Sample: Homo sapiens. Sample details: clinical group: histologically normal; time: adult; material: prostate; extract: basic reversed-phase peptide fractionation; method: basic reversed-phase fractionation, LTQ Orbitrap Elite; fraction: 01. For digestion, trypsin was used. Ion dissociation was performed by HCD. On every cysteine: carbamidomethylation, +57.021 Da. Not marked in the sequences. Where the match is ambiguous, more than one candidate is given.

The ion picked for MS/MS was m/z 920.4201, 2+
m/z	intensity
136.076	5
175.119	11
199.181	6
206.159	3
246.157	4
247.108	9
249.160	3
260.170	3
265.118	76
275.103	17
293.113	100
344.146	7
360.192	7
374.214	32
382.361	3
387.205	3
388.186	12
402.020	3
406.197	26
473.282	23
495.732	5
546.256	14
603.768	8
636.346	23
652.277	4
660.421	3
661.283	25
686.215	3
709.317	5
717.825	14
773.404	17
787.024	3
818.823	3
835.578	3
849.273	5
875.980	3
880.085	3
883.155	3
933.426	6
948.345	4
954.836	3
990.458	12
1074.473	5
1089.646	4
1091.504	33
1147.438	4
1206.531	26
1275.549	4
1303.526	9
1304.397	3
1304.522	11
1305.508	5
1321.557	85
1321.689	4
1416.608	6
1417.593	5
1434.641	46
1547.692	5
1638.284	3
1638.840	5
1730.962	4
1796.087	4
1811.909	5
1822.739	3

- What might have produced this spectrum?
  EYILN[+0.9840]DTGCHYVGAAR
Confidence: almost certain
Lower-ranked matches: none

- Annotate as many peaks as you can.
  136.08 (immonium Y) | 175.12 (y1) | 246.16 (y2) | 265.12 (a2) | 275.10 (b2-H2O) | 293.11 (b2) | 344.15 (int(LN[+0.9840]D)) | 374.21 (y4) | 388.19 (b3-H2O) | 406.20 (b3) | 473.28 (y5) | 495.73 (y9^2) | 546.26 (y10^2) | 603.77 (y11^2) | 636.35 (y6) | 652.28 (y12-H2O^2) | 661.28 (y12^2) | 709.32 (y13-NH3^2) | 717.83 (y13^2) | 773.40 (y7) | 933.43 (y8) | 990.46 (y9) | 1074.47 (y10-NH3) | 1091.50 (y10) | 1206.53 (y11) | 1304.52 (y12-NH3) | 1321.56 (y12) | 1434.64 (y13)

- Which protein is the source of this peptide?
  Protein-glutamine gamma-glutamyltransferase 4 (TGM4, P49221), residues 157 to 172.

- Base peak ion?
  The peak at m/z 293.113 is the ion b2, which here means the first 2 residues (EY), charge 1+.

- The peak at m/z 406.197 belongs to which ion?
  The peak at m/z 406.197 belongs to b3, i.e. the first 3 residues (EYI), charge 1+.